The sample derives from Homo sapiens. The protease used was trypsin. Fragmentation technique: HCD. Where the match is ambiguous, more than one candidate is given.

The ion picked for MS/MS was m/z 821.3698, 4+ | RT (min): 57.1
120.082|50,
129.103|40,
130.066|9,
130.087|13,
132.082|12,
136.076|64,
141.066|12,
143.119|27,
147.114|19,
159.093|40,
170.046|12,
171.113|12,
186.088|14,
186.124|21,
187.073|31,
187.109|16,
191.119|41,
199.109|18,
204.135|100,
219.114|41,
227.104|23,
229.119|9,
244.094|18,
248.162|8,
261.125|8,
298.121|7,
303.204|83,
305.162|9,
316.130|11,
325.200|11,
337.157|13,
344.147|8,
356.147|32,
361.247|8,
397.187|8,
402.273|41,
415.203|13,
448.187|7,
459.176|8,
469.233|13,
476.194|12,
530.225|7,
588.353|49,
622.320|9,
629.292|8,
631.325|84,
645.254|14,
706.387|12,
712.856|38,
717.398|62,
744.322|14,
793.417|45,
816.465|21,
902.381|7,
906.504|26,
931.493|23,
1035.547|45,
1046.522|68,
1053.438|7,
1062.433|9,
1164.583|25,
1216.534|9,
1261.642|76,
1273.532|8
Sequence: GGAFDGTMNGPFGHGYGEGAGEGIDDVEWVVGK [highly likely]
Theoretical neutral mass: 3281.4360 Da
Share of listed intensity explained: 62%
Neutral mass: 3281.450 Da
Order not shown by the fragments: G1-A3, F4-D5, G6-G23
Interpreted peaks: [(147.114, "y1+"), (204.135, "y2+"), (303.204, "y3+"), (402.273, "y4+"), (588.353, "y5+"), (717.398, "y6+"), (816.465, "y7+"), (931.493, "y8+"), (1046.522, "y9+"), (186.088, "b3+"), (448.187, "b5+"), (1062.433, "b23++"), (129.103, "y1-H2O+"), (130.087, "y1-NH3+"), (186.124, "y2-H2O+"), (187.109, "y2-NH3+"), (1053.438, "b23-H2O++"), (143.119, "int(GI-CO)"), (171.113, "int(GI)"), (187.073, "int(GE)"), (191.119, "int(AF-CO)"), (219.114, "int(AF)"), (229.119, "int(ID)"), (244.094, "int(GEG)"), (298.121, "int(EW-H2O)"), (316.130, "int(EW)"), (344.147, "int(IDD)"), (397.187, "int(VEW-H2O)"), (415.203, "int(VEW)"), (459.176, "int(DDVE)"), (530.225, "int(DVEW)"), (120.082, "F immonium"), (136.076, "Y immonium"), (159.093, "W immonium")]